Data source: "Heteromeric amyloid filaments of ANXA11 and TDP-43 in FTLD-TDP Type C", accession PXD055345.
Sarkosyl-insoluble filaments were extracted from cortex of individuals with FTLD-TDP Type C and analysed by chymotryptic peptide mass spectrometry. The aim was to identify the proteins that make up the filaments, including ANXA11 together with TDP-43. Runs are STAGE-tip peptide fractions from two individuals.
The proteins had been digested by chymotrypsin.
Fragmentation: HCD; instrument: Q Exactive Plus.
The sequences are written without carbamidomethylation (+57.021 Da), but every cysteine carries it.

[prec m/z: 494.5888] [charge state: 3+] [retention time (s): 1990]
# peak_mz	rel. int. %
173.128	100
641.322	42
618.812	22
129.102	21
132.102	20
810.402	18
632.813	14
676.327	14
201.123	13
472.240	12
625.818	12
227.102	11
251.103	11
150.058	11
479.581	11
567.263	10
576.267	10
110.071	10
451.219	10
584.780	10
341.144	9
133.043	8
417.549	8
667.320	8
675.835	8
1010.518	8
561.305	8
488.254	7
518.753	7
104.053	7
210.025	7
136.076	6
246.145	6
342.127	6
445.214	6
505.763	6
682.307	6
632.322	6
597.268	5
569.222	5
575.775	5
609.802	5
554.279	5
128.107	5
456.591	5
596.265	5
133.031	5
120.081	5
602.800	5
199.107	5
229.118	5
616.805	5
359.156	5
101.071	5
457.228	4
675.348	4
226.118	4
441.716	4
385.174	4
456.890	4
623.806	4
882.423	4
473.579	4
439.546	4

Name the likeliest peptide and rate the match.
1. SICHRDLKPENL, 99%

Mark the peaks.
a2 at 173.128; y10++ at 641.322; b10++ at 618.812; y1 at 132.102; y10-NH3++ at 632.813; b2 at 201.123; y4 at 472.240; internal-PE at 227.102; imm H at 110.071; internal-PEN at 341.144; imm C(cam) at 133.043; b11-NH3++ at 667.320; b11++ at 675.835; b8 at 1010.518; y9++ at 561.305; y2 at 246.145; b8++ at 505.763; y10-H2O++ at 632.322; internal-CHRD at 569.222; b10-H2O++ at 609.802; internal-PE-CO at 199.107; y2-NH3 at 229.118; b7++ at 441.716; b6++ at 385.174; b7 at 882.423

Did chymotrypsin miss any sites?
1 skipped, after L7.

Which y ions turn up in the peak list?
y1, y2, y4, y9 and y10.

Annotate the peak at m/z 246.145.
m/z 246.145 is due to y2, that is, the last 2 residues (NL), charge 1+.

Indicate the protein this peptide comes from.
Serine/threonine-protein kinase BRSK1 (BRSK1, Q8TDC3), residues 151 to 162; number of other genes with the same peptide: 1.